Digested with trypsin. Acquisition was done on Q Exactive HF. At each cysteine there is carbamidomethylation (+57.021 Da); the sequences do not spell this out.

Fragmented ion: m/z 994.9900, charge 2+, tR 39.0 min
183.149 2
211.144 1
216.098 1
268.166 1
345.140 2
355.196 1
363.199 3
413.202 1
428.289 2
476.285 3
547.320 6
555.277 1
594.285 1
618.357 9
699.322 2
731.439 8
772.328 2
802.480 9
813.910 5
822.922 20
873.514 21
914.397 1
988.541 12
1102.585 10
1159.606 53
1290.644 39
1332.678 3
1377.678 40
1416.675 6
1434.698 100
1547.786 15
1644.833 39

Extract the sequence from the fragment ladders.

Precursor neutral mass is 1987.965 Da (m/z 994.9900, charge state 2+).

The y-ion series, read from the C-terminus, with a start of 19.018 (water plus a proton):
y(n) 363.199: +344.181 = an unread stretch
y(n) 476.285: +113.086 = L/I
y(n) 547.320: +71.035 = A
y(n) 618.357: +71.037 = A
y(n) 731.439: +113.082 = L/I
y(n) 802.480: +71.041 = A
y(n) 873.514: +71.034 = A
y(n) 988.541: +115.027 = D
y(n) 1102.585: +114.044 = N
y(n) 1159.606: +57.021 = G
y(n) 1290.644: +131.038 = M
y(n) 1377.678: +87.034 = S
y(n) 1434.698: +57.020 = G
y(n) 1547.786: +113.088 = L/I
y(n) 1644.833: +97.047 = P
From the end of the y ladder to the whole peptide (MH+): 344.14 = an unread stretch

The b ladder begins at 1.007 (a proton) and is read from the N-terminus:
b(n) 216.098: +215.091 = maybe N + T, or Q + S; order not shown
b(n) 345.140: +129.042 = E
b(n) 555.277: +210.137 = maybe L/I + P; order not shown

Together the steps give <215.091>EPLGSMGNDAALAAL<344.181>, with each open stretch written as its mass. Leu and Ile weigh the same, so both are written L.

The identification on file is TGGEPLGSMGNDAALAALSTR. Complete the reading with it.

- TGG: calculated 215.091, observed 215.091
- STR: calculated 344.181, observed 344.181
Calculated mass 1987.963 Da; observed 1987.965 Da.

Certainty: 99%
Identified fragments: 1434.698 (y15), 1159.606 (y12), 1377.678 (y14), 1290.644 (y13), 1644.833 (y17), 873.514 (y9), 822.922 (y17^2), 1547.786 (y16), 988.541 (y10), 1102.585 (y11), 618.357 (y6), 802.480 (y8), 731.439 (y7), 547.320 (y5), 813.910 (y17-H2O^2), 476.285 (y4), 363.199 (y3), 345.140 (b4), 183.149 (int. PL-CO), 355.196 (int. PLGS), 216.098 (b3), 594.285 (b7-H2O), 555.277 (b6), 268.166 (int. PLG), 211.144 (int. PL)